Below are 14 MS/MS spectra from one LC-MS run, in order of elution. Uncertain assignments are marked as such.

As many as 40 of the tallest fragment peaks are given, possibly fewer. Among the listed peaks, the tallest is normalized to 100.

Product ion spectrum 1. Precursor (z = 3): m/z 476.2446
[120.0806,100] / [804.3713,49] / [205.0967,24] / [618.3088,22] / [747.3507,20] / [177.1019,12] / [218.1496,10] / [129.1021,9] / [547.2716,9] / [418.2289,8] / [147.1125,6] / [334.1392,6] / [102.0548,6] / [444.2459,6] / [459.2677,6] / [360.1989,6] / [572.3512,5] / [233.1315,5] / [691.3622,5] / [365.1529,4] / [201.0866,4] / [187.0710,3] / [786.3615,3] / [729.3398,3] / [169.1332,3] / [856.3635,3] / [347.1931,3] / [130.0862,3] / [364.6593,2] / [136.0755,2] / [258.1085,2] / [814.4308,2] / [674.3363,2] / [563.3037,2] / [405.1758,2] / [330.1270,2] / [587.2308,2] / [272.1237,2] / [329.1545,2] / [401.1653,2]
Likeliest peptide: RGDM[Oxidation]NS[Dehydrated]PVLVGGAR (speculative, 30%); alternatively RGD[Dehydrated]M[Oxidation]NSPVLVGGAR (speculative, 5%)
Interpreted peaks (best match):
- 329.1545: b(3)+
- 360.1989: y(4)+
- 459.2677: y(5)+
- 572.3512: y(6)+

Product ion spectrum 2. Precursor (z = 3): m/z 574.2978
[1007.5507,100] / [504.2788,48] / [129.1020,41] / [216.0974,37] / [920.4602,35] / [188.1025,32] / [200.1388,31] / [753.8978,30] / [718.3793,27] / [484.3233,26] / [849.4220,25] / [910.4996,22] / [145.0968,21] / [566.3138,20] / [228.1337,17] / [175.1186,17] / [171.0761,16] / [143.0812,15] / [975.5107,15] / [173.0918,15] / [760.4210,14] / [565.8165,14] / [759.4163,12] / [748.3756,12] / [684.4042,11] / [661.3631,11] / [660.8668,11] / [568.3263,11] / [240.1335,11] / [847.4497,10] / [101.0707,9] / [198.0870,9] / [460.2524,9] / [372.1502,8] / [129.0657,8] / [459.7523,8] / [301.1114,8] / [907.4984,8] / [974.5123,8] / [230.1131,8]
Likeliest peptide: SGSFGLINPSLTWGQR as its M+1 isotope (tentative, 50%); alternatively M[Oxidation]ITLDRNALRDC[Carbamidomethyl]VK (speculative, 5%)
Interpreted peaks (best match):
- 101.0707: immonium Q
- 175.1186: y(1)+
- 760.4210: y(6)+
- 847.4497: y(7)+

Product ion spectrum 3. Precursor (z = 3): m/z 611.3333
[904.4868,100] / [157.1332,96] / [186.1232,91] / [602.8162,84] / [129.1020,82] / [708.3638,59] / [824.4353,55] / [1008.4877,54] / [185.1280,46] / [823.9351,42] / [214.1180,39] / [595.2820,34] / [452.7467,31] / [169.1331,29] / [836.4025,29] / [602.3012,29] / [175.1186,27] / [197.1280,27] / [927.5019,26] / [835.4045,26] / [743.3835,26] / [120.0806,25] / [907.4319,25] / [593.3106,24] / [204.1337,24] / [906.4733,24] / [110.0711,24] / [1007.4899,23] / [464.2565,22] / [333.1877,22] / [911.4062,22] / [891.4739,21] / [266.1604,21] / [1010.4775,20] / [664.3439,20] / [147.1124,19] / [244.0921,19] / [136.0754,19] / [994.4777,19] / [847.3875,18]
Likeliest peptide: ALADKYHKPVLFDSAR as its M+1 isotope (good, 90%)
Molecular formula: C84H131N23O23
Matched intensity: 44%
Interpreted peaks:
- 110.0711: immonium H
- 120.0806: immonium F
- 136.0754: immonium Y
- 157.1332: a(2)+
- 175.1186: y(1)+
- 185.1280: b(2)+
- 333.1877: y(3)+
- 452.7467: y(8)++
- 464.2565: b(8)++
- 595.2820: y(5)+
- 708.3638: y(6)+
- 823.9351: y(14)++
- 824.4353: y(14)++ isotope
- 904.4868: y(8)+
- 927.5019: b(8)+

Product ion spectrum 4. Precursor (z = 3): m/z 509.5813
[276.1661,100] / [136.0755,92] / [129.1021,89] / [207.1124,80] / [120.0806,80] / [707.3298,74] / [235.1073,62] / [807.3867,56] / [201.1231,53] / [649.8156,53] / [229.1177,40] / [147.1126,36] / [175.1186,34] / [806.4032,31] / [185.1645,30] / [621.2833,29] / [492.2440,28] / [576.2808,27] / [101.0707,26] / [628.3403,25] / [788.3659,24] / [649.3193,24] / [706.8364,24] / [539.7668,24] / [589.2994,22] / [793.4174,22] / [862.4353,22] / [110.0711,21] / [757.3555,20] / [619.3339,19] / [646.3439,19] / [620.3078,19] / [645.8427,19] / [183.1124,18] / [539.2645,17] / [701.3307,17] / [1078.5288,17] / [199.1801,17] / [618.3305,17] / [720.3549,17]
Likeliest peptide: IDFTDKSVTEN[Deamidated]TR (firm, 98%)
Molecular formula: C64H103N17O26
Matched intensity: 41%
Interpreted peaks:
- 120.0806: immonium F
- 175.1186: y(1)+
- 201.1231: a(2)+
- 229.1177: b(2)+
- 276.1661: y(2)+
- 492.2440: int. FTDK
- 576.2808: y(10)++
- 621.2833: y(5)+
- 649.8156: y(11)++
- 707.3298: y(12)++
- 720.3549: b(6)+
- 807.3867: b(7)+

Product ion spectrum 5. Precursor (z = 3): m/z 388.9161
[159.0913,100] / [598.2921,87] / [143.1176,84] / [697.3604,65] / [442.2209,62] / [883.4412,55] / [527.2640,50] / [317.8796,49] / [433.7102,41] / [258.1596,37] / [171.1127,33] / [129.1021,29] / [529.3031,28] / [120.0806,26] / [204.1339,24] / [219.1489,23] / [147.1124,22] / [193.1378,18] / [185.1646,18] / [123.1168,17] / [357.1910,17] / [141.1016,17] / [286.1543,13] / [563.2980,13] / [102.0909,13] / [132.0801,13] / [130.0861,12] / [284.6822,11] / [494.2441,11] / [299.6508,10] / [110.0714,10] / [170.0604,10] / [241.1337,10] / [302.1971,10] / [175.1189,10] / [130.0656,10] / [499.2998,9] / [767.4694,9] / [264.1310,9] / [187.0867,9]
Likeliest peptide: not identified

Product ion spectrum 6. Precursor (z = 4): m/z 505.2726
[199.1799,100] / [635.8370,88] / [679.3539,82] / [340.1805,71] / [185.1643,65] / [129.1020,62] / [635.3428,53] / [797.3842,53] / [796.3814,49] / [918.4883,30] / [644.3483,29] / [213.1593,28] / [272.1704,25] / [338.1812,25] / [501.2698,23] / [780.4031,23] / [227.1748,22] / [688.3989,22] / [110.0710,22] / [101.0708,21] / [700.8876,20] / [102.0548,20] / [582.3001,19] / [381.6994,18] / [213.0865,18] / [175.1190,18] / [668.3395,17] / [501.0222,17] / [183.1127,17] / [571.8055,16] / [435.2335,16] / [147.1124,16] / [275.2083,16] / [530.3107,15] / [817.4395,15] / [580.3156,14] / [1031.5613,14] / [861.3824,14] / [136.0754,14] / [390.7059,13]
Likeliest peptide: TTPTIQPKVTGNTPNVN[Ammonia-loss]PR (speculative, 20%); alternatively TTPTIQPKVTGNTPN[Ammonia-loss]VNPR (speculative, 20%)
Interpreted peaks (best match):
- 101.0708: immonium Q
- 175.1190: y(1)+
- 272.1704: y(2)+
- 340.1805: y(6)++
- 381.6994: y(7)-H2O++
- 390.7059: y(7)++
- 501.0222: parent-NH3++++
- 501.2698: parent-NH3++++ isotope
- 582.3001: y(5)+
- 679.3539: y(6)+
- 780.4031: y(7)+

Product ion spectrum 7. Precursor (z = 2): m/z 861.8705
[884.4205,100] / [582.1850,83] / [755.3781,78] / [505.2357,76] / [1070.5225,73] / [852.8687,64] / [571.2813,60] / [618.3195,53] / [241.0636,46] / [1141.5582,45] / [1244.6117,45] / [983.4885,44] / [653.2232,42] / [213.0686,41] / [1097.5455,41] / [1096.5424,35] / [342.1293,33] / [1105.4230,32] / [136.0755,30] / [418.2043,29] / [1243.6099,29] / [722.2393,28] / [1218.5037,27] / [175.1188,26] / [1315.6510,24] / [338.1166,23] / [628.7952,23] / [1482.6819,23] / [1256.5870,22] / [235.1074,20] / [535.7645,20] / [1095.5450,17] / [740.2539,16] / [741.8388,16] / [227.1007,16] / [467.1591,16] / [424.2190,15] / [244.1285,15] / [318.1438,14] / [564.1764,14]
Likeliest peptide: C[Pyro-carbamidomethyl]PPEDASVEHLSGGER (fair, 75%)
Interpreted peaks:
- 175.1188: y(1)+
- 213.0686: a(2)+
- 227.1007: int. PE
- 241.0636: b(2)+
- 338.1166: b(3)+
- 342.1293: int. PED
- 418.2043: y(4)+
- 467.1591: b(4)+
- 505.2357: y(5)+
- 535.7645: y(10)++
- 564.1764: b(5)-H2O+
- 571.2813: y(11)++
- 582.1850: b(5)+
- 618.3195: y(6)+
- 628.7952: y(12)++
- 653.2232: b(6)+
- 722.2393: b(7)-H2O+
- 740.2539: b(7)+
- 741.8388: y(14)++
- 755.3781: y(7)+
- 852.8687: parent-H2O++
- 884.4205: y(8)+
- 983.4885: y(9)+
- 1070.5225: y(10)+
- 1105.4230: b(10)+
- 1141.5582: y(11)+
- 1218.5037: b(11)+
- 1256.5870: y(12)+
- 1482.6819: y(14)+

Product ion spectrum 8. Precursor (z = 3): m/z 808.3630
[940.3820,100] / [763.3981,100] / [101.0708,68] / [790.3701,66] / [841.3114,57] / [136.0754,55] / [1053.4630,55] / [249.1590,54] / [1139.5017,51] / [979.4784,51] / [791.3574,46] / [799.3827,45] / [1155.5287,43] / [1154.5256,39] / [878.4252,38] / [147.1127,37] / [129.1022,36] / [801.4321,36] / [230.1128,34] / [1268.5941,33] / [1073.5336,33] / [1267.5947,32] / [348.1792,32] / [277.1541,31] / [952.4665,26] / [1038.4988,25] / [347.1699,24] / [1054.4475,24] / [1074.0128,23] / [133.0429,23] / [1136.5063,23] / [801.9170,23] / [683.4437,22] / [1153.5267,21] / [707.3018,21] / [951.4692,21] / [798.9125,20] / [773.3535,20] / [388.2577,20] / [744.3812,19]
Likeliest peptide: ANEHEMEVLTQC[Carbamidomethyl]TDPYDAAVK as its M+2 isotope (firm, 99%)
Molecular formula: C101H157N27O38S2
Matched intensity: 54%
Interpreted peaks:
- 101.0708: immonium Q
- 129.1022: y(1)-H2O+
- 133.0429: immonium C(cam)
- 136.0754: immonium Y
- 147.1127: y(1)+
- 230.1128: int. TQ
- 388.2577: y(4)+
- 763.3981: y(7)+
- 841.3114: b(7)+
- 878.4252: y(8)+
- 940.3820: b(8)+
- 979.4784: y(9)+
- 1053.4630: b(9)+
- 1136.5063: b(10)-H2O+
- 1139.5017: y(10)+
- 1154.5256: b(10)+
- 1155.5287: b(10)+ isotope

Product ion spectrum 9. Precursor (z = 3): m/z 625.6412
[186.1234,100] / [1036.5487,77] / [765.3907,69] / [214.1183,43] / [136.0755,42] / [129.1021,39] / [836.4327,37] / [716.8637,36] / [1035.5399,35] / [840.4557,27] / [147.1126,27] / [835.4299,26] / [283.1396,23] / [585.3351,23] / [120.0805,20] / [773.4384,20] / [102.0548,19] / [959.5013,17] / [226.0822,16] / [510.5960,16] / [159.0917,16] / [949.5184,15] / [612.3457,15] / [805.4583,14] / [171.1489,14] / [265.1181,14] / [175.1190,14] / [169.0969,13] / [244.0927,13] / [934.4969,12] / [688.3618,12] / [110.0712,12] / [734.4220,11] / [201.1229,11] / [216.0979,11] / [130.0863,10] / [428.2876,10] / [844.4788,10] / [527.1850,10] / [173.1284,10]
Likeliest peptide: ENTPPYTHEAGEFILR as its M+1 isotope (good, 90%)
Molecular formula: C84H124N22O27
Matched intensity: 32%
Interpreted peaks:
- 102.0548: a(1)+
- 110.0712: immonium H
- 120.0805: immonium F
- 136.0755: immonium Y
- 175.1190: y(1)+
- 216.0979: a(2)+
- 226.0822: b(2)-H2O+
- 244.0927: b(2)+
- 510.5960: y(13)+++
- 716.8637: y(12)++
- 734.4220: y(6)+
- 765.3907: y(13)++
- 805.4583: y(7)+
- 934.4969: y(8)+

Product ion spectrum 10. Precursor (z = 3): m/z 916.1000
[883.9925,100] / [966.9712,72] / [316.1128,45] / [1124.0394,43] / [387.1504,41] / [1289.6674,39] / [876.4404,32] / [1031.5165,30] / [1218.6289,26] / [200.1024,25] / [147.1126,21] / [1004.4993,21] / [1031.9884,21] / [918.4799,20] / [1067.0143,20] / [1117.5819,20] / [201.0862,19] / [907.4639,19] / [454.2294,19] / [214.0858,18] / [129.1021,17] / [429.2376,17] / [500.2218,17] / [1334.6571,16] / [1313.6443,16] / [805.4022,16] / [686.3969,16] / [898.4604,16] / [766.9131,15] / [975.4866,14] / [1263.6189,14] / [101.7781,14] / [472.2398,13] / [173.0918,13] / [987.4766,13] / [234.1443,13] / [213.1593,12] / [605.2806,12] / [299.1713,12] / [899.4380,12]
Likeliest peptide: unassigned

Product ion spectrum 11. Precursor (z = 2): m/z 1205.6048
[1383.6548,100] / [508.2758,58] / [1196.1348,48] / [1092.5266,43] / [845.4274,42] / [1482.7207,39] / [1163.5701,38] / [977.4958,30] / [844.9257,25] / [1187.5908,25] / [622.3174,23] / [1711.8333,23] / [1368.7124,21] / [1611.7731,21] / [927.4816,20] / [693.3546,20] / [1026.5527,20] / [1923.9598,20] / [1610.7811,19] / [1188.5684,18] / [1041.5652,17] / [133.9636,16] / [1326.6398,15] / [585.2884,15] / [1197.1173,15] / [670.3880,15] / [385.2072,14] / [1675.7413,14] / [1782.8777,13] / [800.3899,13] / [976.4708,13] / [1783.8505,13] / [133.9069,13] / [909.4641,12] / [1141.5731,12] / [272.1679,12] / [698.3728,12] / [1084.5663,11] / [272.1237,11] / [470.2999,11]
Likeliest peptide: LIDGVEATQVGYAN[Deamidated]GNIANPTYK as its M+1 isotope (good, 90%)
Molecular formula: C106H165N27O37
Matched intensity: 58%
Interpreted peaks:
- 272.1237: int. DGV
- 385.2072: int. IDGV
- 508.2758: y(4)+
- 622.3174: y(5)+
- 693.3546: y(6)+
- 698.3728: b(7)+
- 909.4641: b(9)-H2O+
- 927.4816: b(9)+
- 977.4958: y(9)+
- 1026.5527: b(10)+
- 1092.5266: y(10)+
- 1163.5701: y(11)+
- 1326.6398: y(12)+
- 1383.6548: y(13)+
- 1482.7207: y(14)+
- 1610.7811: y(15)+
- 1611.7731: y(15)+ isotope
- 1711.8333: y(16)+
- 1782.8777: y(17)+

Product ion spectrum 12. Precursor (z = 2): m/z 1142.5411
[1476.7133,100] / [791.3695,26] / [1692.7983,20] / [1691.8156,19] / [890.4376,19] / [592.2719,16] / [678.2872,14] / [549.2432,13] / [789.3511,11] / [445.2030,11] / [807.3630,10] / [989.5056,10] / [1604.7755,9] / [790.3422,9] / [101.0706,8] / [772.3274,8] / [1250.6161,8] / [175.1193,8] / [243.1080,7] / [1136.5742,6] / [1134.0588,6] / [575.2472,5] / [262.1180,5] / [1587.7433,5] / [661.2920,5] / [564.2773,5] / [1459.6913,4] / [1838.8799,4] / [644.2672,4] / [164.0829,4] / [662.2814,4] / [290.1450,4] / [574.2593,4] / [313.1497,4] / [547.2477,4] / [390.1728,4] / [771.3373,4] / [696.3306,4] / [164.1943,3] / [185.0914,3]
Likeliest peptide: TTQNFSQPENFVVLEC[Carbamidomethyl]VDR as its M+1 isotope (firm, 99%)
Molecular formula: C98H151N27O34S
Matched intensity: 86%
Interpreted peaks:
- 101.0706: immonium Q
- 175.1193: y(1)+
- 185.0914: b(2)-H2O+
- 243.1080: int. QN
- 262.1180: int. NF
- 290.1450: y(2)+
- 313.1497: b(3)-H2O+
- 445.2030: b(4)+
- 549.2432: y(4)+
- 564.2773: a(5)+
- 574.2593: b(5)-H2O+
- 575.2472: b(5)-NH3+
- 592.2719: b(5)+
- 661.2920: b(6)-H2O+
- 662.2814: b(6)-NH3+
- 678.2872: y(5)+
- 789.3511: b(7)-H2O+
- 790.3422: b(7)-NH3+
- 791.3695: y(6)+
- 807.3630: b(7)+
- 890.4376: y(7)+
- 989.5056: y(8)+
- 1136.5742: y(9)+
- 1250.6161: y(10)+
- 1459.6913: y(12)-NH3+
- 1476.7133: y(12)+
- 1587.7433: y(13)-NH3+
- 1604.7755: y(13)+
- 1691.8156: y(14)+
- 1838.8799: y(15)+

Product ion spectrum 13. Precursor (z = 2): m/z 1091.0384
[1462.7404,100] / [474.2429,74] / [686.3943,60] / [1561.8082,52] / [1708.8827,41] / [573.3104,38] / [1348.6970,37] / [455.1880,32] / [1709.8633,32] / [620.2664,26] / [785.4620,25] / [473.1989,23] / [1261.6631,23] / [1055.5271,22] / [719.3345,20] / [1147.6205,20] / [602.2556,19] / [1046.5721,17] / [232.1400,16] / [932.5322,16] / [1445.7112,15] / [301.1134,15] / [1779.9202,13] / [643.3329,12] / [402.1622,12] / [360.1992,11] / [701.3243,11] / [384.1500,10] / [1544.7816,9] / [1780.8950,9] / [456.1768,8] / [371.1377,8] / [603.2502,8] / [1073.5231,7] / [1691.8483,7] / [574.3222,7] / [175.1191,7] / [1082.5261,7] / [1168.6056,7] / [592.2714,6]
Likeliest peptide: N[Deamidated]GQTAFVNSNTNFVLVNQGR (good, 90%)
Molecular formula: C93H145N29O32
Matched intensity: 87%
Interpreted peaks:
- 175.1191: y(1)+
- 232.1400: y(2)+
- 301.1134: b(3)+
- 360.1992: y(3)+
- 384.1500: b(4)-H2O+
- 402.1622: b(4)+
- 455.1880: b(5)-H2O+
- 456.1768: b(5)-NH3+
- 473.1989: b(5)+
- 474.2429: y(4)+
- 573.3104: y(5)+
- 592.2714: a(6)+
- 602.2556: b(6)-H2O+
- 620.2664: b(6)+
- 686.3943: y(6)+
- 701.3243: b(7)-H2O+
- 719.3345: b(7)+
- 785.4620: y(7)+
- 932.5322: y(8)+
- 1046.5721: y(9)+
- 1082.5261: parent-NH3++
- 1147.6205: y(10)+
- 1261.6631: y(11)+
- 1348.6970: y(12)+
- 1445.7112: y(13)-NH3+
- 1462.7404: y(13)+
- 1544.7816: y(14)-NH3+
- 1561.8082: y(14)+
- 1691.8483: y(15)-NH3+
- 1708.8827: y(15)+
- 1779.9202: y(16)+

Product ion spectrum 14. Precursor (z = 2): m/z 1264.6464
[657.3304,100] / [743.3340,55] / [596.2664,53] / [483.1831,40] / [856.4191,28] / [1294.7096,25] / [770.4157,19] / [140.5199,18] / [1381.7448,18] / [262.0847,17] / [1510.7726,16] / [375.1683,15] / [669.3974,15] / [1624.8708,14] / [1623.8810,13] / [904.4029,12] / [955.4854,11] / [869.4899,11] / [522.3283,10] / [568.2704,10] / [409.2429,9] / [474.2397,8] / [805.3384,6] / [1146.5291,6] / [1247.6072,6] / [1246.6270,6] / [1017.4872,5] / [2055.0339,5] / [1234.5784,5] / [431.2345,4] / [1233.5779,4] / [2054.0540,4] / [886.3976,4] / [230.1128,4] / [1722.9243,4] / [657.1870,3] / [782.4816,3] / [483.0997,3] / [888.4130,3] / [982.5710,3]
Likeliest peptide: NM[Oxidation]IVTDDVIESPQSIVIPEAANR as its M+1 isotope (firm, 99%)
Molecular formula: C107H179N29O39S
Matched intensity: 53%
Interpreted peaks:
- 262.0847: b(2)+
- 375.1683: b(3)+
- 431.2345: y(4)+
- 474.2397: b(4)+
- 657.3304: y(6)+
- 770.4157: y(7)+
- 805.3384: b(7)+
- 869.4899: y(8)+
- 886.3976: b(8)-H2O+
- 904.4029: b(8)+
- 982.5710: y(9)+
- 1017.4872: b(9)+
- 1146.5291: b(10)+
- 1233.5779: b(11)+
- 1234.5784: b(11)+ isotope
- 1294.7096: y(12)+
- 1381.7448: y(13)+
- 1510.7726: y(14)+
- 1623.8810: y(15)+
- 1624.8708: y(15)+ isotope
- 1722.9243: y(16)+
- 2054.0540: y(19)+

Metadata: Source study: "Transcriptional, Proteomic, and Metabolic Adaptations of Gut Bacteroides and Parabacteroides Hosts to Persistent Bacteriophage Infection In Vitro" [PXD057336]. Protease: trypsin. Mass spectrometer Orbitrap Exploris 480, fragmentation HCD.